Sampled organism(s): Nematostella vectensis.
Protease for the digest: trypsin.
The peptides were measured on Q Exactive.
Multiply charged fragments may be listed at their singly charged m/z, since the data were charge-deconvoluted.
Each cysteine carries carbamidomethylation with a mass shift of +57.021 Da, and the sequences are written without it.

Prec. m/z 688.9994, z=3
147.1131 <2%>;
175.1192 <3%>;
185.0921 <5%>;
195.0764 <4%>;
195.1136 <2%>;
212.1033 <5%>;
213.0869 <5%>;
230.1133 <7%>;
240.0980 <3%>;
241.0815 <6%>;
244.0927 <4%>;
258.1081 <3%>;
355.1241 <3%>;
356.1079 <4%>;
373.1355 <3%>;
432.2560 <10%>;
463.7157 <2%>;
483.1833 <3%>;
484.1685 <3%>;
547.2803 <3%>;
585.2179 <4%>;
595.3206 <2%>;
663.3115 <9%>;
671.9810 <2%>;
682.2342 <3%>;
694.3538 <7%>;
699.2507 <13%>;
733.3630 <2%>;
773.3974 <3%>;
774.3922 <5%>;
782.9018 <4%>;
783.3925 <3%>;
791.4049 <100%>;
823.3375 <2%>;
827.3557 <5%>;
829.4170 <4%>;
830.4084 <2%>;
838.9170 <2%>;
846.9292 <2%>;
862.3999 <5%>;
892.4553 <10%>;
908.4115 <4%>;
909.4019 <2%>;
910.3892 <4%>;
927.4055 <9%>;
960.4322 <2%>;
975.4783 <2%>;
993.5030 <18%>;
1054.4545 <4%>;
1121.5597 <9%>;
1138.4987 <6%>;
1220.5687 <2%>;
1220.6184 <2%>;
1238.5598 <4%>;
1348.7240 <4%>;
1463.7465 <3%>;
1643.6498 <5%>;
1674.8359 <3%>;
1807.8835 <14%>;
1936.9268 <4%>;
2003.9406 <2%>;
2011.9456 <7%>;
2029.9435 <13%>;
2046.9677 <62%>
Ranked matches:
1. QEDQTDKVQTTPFDREK, firm, 99%
PTMs: none
Calculated monoisotopic mass: 2063.9760 Da
Mass error: +0.2 ppm
Share of listed intensity explained: 60%
Bond coverage: 15 of 16
Organism: Nematostella vectensis
Peak labels: y6 at 791.4049 | y8 at 993.5030 | y15 at 1807.8835 | b6-H2O at 699.2507 | y7 at 892.4553 | y3 at 432.2560 | y9 at 1121.5597 | b8-NH3 at 927.4055 | a2 at 230.1133 | y5 at 694.3538 | b2-NH3 at 241.0815 | b7-H2O at 827.3557 | b3-NH3 at 356.1079 | internal-DQ at 244.0927 | y16 at 1936.9268 | b5-NH3 at 585.2179 | y11 at 1348.7240 | y13^2 at 782.9018 | b4-NH3 at 484.1685 | b2-H2O at 240.0980 | b3 at 373.1355 | y12 at 1463.7465 | b3-H2O at 355.1241 | y14-H2O at 1674.8359 | y4 at 547.2803 | y6-H2O at 773.3974 | b2 at 258.1081 | b4-H2O at 483.1833 | y10 at 1220.6184 | y14^2 at 846.9292 | b8-H2O^2 at 463.7157 | y1 at 147.1131